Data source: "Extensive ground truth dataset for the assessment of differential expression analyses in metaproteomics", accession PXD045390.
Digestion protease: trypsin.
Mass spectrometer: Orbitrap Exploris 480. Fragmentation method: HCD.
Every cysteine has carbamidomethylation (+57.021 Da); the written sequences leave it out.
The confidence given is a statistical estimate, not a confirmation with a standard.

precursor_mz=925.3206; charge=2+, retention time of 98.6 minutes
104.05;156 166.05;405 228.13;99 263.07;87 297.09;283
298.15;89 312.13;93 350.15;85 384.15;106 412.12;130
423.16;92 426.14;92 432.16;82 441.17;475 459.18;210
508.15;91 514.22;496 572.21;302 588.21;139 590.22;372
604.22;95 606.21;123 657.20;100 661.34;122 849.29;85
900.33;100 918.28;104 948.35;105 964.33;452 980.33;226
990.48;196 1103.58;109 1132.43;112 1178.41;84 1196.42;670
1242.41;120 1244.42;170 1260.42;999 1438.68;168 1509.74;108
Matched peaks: y1 +M[Oxidation] = 166.05 | y2 +M = 297.09 | y3 +D = 412.12 | y6 +GGM = 657.20 | y9 +GGM[Oxidation] = 918.28 | y13 = 1260.42 | b6 = 459.18 | b7 +M = 590.22 | y13-CH4SO = 1196.42 | y13-H2O = 1242.41 | b5-H2O = 384.15 | b6-H2O = 441.17 | b7-H2O = 572.21 | imm M = 104.05
Match: ESAGGGMPGGMGGM[Oxidation]GGMDMM[Oxidation] (confidence 50%) or ESAGGGMPGGM[Oxidation]GGMGGMDMM[Oxidation] (confidence 20%) or ESAGGGMPGGMGGM[Oxidation]GGMDM[Oxidation]M (confidence 10%)
Observed mass: 1848.627 Da